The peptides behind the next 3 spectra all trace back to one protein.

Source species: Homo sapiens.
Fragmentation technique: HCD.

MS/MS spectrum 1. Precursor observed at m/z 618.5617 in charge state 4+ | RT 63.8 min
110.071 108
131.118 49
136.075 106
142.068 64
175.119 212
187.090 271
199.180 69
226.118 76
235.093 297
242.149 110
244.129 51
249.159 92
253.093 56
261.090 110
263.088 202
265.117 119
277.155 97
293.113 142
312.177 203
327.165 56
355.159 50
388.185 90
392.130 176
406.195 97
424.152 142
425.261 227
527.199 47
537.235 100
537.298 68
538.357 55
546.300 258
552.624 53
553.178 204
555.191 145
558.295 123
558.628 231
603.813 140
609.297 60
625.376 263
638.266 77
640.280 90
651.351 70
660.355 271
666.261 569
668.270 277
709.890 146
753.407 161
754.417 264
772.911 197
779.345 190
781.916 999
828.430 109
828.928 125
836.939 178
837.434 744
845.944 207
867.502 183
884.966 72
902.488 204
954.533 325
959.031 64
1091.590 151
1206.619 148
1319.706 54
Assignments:
m/z 175.119: y1+
m/z 312.177: y2+
m/z 425.261: y3+
m/z 625.376: y5+
m/z 754.417: y6+
m/z 867.502: y7+
m/z 954.533: y8+
m/z 1091.590: y9+
m/z 546.300: y9++
m/z 1206.619: y10+
m/z 603.813: y10++
m/z 1319.706: y11+
m/z 660.355: y11++
m/z 709.890: y12++
m/z 753.407: y13++
m/z 781.916: y14++
m/z 845.944: y15++
m/z 902.488: y16++
m/z 959.031: y17++
m/z 263.088: b2+
m/z 392.130: b3+
m/z 555.191: b4+
m/z 668.270: b5+
m/z 537.298: y9-H2O++
m/z 651.351: y11-H2O++
m/z 772.911: y14-H2O++
m/z 836.939: y15-H2O++
m/z 837.434: y15-NH3++
m/z 235.093: a2+
m/z 527.199: a4+
m/z 640.280: a5+
m/z 226.118: internal-GSV-H2O
m/z 242.149: internal-LQ
m/z 244.129: internal-GSV
m/z 249.159: internal-YL-CO
m/z 253.093: internal-DH
m/z 261.090: internal-ME
m/z 265.117: internal-EY-CO
m/z 277.155: internal-YL
m/z 293.113: internal-EY
m/z 388.185: internal-EYL-H2O
m/z 406.195: internal-EYL
m/z 424.152: internal-MEY
m/z 537.235: internal-MEYL
m/z 110.071: immonium H
m/z 136.075: immonium Y
Leading candidate: MMEYLLQGSVLDHSLESLIHR (high, 99%)

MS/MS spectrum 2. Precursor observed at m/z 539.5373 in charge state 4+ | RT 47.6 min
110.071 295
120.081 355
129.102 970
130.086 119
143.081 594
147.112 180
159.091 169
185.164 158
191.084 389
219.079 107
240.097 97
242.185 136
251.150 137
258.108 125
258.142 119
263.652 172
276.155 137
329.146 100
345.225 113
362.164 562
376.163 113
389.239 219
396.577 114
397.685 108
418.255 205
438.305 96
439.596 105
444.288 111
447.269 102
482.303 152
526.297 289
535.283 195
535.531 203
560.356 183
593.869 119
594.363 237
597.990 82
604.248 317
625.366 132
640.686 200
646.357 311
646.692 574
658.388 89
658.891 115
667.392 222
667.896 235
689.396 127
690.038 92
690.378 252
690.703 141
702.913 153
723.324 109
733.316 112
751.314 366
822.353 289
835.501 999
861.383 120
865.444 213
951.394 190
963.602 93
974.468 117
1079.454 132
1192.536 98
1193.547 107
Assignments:
m/z 147.112: y1+
m/z 276.155: y2+
m/z 389.239: y3+
m/z 526.297: y4+
m/z 263.652: y4++
m/z 625.366: y5+
m/z 835.501: y7+
m/z 418.255: y7++
m/z 963.602: y8+
m/z 482.303: y8++
m/z 667.392: y11++
m/z 702.913: y12++
m/z 604.248: b5+
m/z 751.314: b6+
m/z 376.163: b6++
m/z 822.353: b7+
m/z 951.394: b8+
m/z 1079.454: b9+
m/z 1192.536: b10+
m/z 129.102: y1-H2O+
m/z 130.086: y1-NH3+
m/z 258.142: y2-H2O+
m/z 593.869: y10-H2O++
m/z 594.363: y10-NH3++
m/z 658.388: y11-H2O++
m/z 658.891: y11-NH3++
m/z 535.283: precursor-NH3++++
m/z 240.097: internal-EQ-H2O
m/z 242.185: internal-LK
m/z 251.150: internal-HL
m/z 258.108: internal-EQ
m/z 329.146: internal-AEQ
m/z 438.305: internal-KPLV
m/z 447.269: internal-PLVH
m/z 560.356: internal-PLVHL
m/z 689.396: internal-PLVHLE
m/z 110.071: immonium H
m/z 120.081: immonium F
m/z 535.531: precursor-NH3++++ iso1
m/z 667.896: y11++ iso1
m/z 1193.547: b10+ iso1
Leading candidate: DDMKNFAEQLKPLVHLEK (fairly high, 90%)

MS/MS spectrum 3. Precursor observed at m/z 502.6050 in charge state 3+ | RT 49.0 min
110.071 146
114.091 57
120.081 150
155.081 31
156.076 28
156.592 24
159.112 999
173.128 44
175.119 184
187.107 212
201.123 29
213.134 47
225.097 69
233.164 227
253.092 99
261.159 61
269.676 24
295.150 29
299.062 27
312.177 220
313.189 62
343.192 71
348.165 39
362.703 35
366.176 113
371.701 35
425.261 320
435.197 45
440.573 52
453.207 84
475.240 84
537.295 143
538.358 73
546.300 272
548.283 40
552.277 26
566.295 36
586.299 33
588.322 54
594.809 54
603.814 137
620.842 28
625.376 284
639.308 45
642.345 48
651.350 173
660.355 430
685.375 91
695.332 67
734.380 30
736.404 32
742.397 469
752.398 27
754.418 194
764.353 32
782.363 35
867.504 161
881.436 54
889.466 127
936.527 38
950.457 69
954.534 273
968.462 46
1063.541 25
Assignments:
m/z 175.119: y1+
m/z 312.177: y2+
m/z 156.592: y2++
m/z 425.261: y3+
m/z 213.134: y3++
m/z 269.676: y4++
m/z 625.376: y5+
m/z 313.189: y5++
m/z 754.418: y6+
m/z 867.504: y7+
m/z 954.534: y8+
m/z 546.300: y9++
m/z 603.814: y10++
m/z 660.355: y11++
m/z 440.573: y11+++
m/z 187.107: b2+
m/z 552.277: b5+
m/z 639.308: b6+
m/z 752.398: b7+
m/z 881.436: b8+
m/z 968.462: b9+
m/z 295.150: y2-NH3+
m/z 736.404: y6-H2O+
m/z 936.527: y8-H2O+
m/z 537.295: y9-H2O++
m/z 594.809: y10-H2O++
m/z 651.350: y11-H2O++
m/z 734.380: b7-H2O+
m/z 950.457: b9-H2O+
m/z 1063.541: b10-H2O+
m/z 159.112: a2+
m/z 173.128: internal-SL-CO
m/z 201.123: internal-SL
m/z 225.097: internal-HS
m/z 253.092: internal-DH
m/z 366.176: internal-LDH
m/z 453.207: internal-LDHS
m/z 110.071: immonium H
Leading candidate: SVLDHSLESLIHR (high, 99%)

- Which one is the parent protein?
  Mediator of RNA polymerase II transcription subunit 18 (MED18, Q9BUE0).

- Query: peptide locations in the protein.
  MMEYLLQGSVLDHSLESLIHR (18-38), SVLDHSLESLIHR (26-38), DDMKNFAEQLKPLVHLEK (184-201).

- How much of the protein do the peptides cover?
  39 of 208 residues; coverage 19%.